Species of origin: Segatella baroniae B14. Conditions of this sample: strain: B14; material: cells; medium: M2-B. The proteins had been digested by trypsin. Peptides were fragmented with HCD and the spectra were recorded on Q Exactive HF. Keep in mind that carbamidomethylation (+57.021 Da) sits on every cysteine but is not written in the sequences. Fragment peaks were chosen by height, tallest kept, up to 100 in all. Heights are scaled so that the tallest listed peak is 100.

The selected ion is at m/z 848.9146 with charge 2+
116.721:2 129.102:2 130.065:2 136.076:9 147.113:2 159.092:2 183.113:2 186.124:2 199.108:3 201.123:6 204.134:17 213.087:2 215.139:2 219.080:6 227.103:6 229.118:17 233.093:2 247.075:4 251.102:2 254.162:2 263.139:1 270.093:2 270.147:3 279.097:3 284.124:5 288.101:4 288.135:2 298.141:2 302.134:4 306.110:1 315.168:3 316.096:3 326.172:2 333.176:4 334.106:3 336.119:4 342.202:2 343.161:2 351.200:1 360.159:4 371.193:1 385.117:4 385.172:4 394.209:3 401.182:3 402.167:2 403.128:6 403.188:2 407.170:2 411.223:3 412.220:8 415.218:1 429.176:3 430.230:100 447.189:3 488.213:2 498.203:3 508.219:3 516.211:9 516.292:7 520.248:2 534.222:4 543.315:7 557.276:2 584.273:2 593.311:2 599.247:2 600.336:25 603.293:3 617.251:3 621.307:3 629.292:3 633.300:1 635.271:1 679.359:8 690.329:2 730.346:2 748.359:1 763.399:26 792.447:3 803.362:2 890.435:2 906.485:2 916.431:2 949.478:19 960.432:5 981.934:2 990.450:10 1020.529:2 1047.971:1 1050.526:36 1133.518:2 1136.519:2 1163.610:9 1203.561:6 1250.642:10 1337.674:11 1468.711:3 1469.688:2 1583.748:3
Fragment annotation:
- y1, 147.113
- y2, 204.134
- y3, 333.176
- y4, 430.230
- y5, 543.315
- y6, 600.336
- y7, 763.399
- y8, 949.478
- y9, 1050.526
- y10, 1163.610
- y11, 1250.642
- y12, 1337.674
- y13, 1468.711
- y14, 1583.748
- b2, 229.118
- b3, 360.159
- b4, 447.189
- b5, 534.222
- b7, 748.359
- y1-H2O, 129.102
- y2-H2O, 186.124
- y3-H2O, 315.168
- y4-H2O, 412.220
- b4-H2O, 429.176
- b5-H2O, 516.211
- b6-H2O, 629.292
- b7-H2O, 730.346
- b8-H2O, 916.431
- a2, 201.123
- PE-CO internal, 199.108
- IT internal, 215.139
- MS internal, 219.080
- PE internal, 227.103
- DM internal, 247.075
- PEG internal, 284.124
- MSS-H2O internal, 288.101
- TW internal, 288.135
- MSS internal, 306.110
- DMS-H2O internal, 316.096
- DMS internal, 334.106
- WYG internal, 407.170
- TWYG internal, 508.219
- immonium Y, 136.076
- immonium W, 159.092
Candidates:
1. IDMSSITWYGLPEGK [99%]
PTMs: none
Calculated mass: 1695.8178 Da
Precursor error: -1.9 ppm
Explained intensity: 72%
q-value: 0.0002
Protein match: Putative RagB/SusD domain protein (PBR_0605, D8DZJ9)
Organism: Segatella baroniae
Neutral mass: 1695.815 Da
Residues the ladder does not order: none